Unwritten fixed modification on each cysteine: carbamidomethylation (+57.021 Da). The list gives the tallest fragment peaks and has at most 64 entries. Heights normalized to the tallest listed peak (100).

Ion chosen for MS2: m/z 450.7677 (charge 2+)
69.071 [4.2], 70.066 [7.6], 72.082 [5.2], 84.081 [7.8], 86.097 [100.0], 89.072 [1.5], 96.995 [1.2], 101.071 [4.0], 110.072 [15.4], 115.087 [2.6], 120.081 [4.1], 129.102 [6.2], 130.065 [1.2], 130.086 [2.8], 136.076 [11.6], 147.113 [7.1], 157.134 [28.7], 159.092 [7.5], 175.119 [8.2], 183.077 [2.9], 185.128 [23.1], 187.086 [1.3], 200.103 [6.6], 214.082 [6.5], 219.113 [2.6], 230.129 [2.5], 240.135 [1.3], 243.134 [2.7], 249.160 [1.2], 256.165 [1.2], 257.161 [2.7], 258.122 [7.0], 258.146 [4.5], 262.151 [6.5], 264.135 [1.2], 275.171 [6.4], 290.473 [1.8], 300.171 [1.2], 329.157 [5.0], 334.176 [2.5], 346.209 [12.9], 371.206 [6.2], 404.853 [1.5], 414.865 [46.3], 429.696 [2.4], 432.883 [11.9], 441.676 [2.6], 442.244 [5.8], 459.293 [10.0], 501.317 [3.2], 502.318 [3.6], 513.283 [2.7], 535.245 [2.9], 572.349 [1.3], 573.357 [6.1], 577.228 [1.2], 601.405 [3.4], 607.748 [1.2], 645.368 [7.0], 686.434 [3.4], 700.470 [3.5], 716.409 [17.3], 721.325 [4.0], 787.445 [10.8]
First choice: IAAWLAQK
Confidence: confident
Formula: C43H69N11O10; Theoretical neutral mass: 899.5229 Da; Source protein: Cathepsin F (Ctsf, Q9R013); Location: 368-375; Species: Mus musculus; Residues whose order the peaks leave open: none
Fragment matches:
K-NH3 immonium: 84.081
L/I immonium: 86.097
Q immonium: 101.071
y1-H2O: 129.102
y1-NH3: 130.086
y1: 147.113
a2: 157.134
W immonium: 159.092
b2: 185.128
int AQ: 200.103
int AW-CO: 230.129
b3: 256.165
y2-H2O: 257.161
int AW: 258.122
y2-NH3: 258.146
y2: 275.171
int WL: 300.171
y3: 346.209
int AWL: 371.206
b4: 442.244
y4: 459.293
y5: 645.368
y6: 716.409
y7: 787.445

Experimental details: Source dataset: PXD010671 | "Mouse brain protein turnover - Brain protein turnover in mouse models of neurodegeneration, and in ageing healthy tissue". Origin (species): Mus musculus. Conditions of this sample: medium: heavy lysine (13C6-lysine) diet. Proteins were digested with trypsin. Mass spectrometer Q Exactive, fragmentation HCD.